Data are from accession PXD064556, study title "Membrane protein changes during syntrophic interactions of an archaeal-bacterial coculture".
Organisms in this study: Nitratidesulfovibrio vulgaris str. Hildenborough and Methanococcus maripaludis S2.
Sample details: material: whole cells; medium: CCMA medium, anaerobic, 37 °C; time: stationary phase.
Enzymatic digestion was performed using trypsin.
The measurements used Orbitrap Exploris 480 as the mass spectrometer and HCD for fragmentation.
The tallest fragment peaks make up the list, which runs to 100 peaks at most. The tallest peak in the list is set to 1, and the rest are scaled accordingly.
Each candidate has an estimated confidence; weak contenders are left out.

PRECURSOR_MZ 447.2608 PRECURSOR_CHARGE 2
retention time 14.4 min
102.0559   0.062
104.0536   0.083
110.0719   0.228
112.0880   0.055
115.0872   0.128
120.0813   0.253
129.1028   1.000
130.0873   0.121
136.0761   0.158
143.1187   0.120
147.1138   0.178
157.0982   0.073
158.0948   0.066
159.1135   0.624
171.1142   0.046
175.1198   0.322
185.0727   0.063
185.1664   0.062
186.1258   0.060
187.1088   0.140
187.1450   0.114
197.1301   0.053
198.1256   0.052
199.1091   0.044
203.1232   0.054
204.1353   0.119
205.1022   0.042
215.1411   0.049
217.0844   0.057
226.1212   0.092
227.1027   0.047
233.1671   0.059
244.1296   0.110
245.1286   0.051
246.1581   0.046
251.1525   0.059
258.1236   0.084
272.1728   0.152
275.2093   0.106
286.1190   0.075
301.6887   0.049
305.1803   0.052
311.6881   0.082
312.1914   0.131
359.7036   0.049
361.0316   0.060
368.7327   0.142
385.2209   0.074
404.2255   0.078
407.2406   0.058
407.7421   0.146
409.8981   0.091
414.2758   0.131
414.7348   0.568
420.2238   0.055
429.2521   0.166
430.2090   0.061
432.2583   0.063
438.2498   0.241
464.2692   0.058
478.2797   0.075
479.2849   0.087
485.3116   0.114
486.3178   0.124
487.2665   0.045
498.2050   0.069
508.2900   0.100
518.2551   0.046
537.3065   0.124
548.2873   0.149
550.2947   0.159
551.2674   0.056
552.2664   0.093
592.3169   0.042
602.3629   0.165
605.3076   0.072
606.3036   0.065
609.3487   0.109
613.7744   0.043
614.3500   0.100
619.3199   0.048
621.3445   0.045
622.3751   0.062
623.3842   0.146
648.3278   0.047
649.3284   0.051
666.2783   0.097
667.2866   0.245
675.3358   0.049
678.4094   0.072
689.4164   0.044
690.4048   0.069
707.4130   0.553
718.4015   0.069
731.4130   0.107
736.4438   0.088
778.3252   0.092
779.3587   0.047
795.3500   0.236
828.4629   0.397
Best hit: SVGIFDKK (almost certain)
PTMs: none; Elemental formula: C41H68N10O12; Calculated monoisotopic mass: 892.5018 Da; Precursor error: +5.8 ppm; Bonds covered: 5 of 7; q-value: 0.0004; Source protein: 2-phosphosulfolactate phosphatase (comB, Q6M0V7); Species: Methanococcus maripaludis; Observed mass: 892.507 Da
Interpreted peaks: immonium F 120.0813, y1-H2O+ 129.1028, y1-NH3+ 130.0873, y1+ 147.1138, a2+ 159.1135, b2+ 187.1088, b3-H2O+ 226.1212, b3+ 244.1296, y2+ 275.2093, y4+ 537.3065, y6+ 707.4130